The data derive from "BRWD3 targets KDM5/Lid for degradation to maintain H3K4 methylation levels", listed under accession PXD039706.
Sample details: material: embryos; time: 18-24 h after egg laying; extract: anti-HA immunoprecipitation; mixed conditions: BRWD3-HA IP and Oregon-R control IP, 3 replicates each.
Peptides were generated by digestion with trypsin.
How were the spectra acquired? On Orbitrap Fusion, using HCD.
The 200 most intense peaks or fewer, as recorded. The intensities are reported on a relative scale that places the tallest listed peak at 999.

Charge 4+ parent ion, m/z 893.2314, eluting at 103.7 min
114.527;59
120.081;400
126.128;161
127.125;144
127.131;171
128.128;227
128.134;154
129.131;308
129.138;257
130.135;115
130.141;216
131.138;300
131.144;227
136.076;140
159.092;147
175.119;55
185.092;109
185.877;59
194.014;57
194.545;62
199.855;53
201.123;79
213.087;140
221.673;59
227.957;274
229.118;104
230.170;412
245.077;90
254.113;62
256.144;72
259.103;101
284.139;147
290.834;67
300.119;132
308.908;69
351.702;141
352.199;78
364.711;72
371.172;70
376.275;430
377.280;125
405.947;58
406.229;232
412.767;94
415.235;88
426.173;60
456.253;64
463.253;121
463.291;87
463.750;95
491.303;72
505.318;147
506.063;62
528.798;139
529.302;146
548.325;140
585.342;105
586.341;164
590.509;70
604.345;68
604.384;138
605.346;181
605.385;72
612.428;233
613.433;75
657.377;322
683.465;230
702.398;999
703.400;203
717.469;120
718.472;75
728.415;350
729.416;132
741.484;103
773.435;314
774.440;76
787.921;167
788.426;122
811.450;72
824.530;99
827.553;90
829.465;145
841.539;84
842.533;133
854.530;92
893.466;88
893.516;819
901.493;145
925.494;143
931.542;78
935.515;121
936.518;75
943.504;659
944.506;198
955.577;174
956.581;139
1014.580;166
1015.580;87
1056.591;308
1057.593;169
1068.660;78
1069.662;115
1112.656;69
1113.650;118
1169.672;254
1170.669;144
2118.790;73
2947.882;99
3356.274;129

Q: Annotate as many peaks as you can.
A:
376.275,y1 +K(tmt)
491.303,y2 +D
605.346,y3 +N
702.398,y4 +P
351.702,y4 2+
773.435,y5 +A
901.493,y6 +Q
1014.580,y7 +L
1113.650,y8 +V
586.341,b3 +(tmt)-NLE
657.377,b4 +A
728.415,b5 +A
829.465,b6 +T
943.504,b7 +N
1056.591,b8 +I
1169.672,b9 +I
548.325,y8-H2O 2+
811.450,b6-H2O
925.494,b7-H2O
185.092,int. DP-CO
201.123,int. LD-CO
213.087,int. DP
229.118,int. LD
256.144,int. PW-CO
259.103,int. SNG
284.139,int. PW
371.172,int. PWS
120.081,imm. F
159.092,imm. W
230.170,whole tag
126.128,reporter
127.125,reporter
127.131,reporter
128.128,reporter
128.134,reporter
129.131,reporter
129.138,reporter
130.135,reporter
130.141,reporter
131.138,reporter
131.144,reporter
377.280,y1 13C
703.400,y4 13C
729.416,b5 13C
774.440,y5 13C
944.506,b7 13C
1015.580,y7 13C
1057.593,b8 13C
1170.669,b9 13C

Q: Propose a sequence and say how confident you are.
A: (tmt)-NLEAATNIIFSNGLLDPWSGGGVLQAPNDK(tmt)
Confidence in the match: very high

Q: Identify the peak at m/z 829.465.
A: The ion at m/z 829.465 is b6, corresponding to the first 6 residues (NLEAAT), charge 1+.

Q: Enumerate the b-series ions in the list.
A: b3, b4, b5, b6, b7, b8 and b9.

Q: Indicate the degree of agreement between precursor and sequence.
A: By calculation the m/z is 893.2306, which means an error of +0.9 ppm.

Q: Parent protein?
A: Lysosomal Pro-X carboxypeptidase (38C.55, Q9VIM0), residues 402 to 431.